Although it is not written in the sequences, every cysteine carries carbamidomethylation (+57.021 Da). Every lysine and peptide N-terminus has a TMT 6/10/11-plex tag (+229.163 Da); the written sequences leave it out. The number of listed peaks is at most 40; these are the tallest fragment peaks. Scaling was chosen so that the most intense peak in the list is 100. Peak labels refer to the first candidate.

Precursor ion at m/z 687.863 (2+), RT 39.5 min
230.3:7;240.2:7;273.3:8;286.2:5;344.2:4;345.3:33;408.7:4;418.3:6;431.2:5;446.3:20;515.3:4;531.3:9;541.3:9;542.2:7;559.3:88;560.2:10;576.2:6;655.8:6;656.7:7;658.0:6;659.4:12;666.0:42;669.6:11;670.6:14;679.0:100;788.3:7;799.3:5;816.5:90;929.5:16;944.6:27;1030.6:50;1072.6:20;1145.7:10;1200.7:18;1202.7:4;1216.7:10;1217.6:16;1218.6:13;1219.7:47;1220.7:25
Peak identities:
mz,ion
431.2,y3
559.3,y4
408.7,y6++
929.5,y7
1030.6,y8
345.3,b1
446.3,b2
944.6,b6
1072.6,b7
1200.7,b8
286.2,y2-NH3
541.3,b3-H2O
418.3,a2
531.3,a3
659.4,a4
816.5,y6 or b5
679.0,precursor-H2O++
560.2,y4 isotope
Candidates, best first:
#1 DTLQEQQQR, probability 0.99
Modifications: only the fixed ones
Intensity explained: 66%
Bonds covered: 7 of 8
Protein match: Tryptophanyl-tRNA synthetase (PAPYR_6245, A0ABQ8UFU8)
Residues: 262-270
Species: Paratrimastix pyriformis
Observed mass: 1373.711 Da

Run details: Material from Paratrimastix pyriformis was analysed. Recorded for this sample: material: cells; tmt channels: differential centrifugation subcellular fractions (LOPIT). Proteins were subjected to digestion with trypsin. Fragment spectra were generated by CID and measured on Orbitrap Fusion. Expect fragment mass errors of up to 0.5 m/z.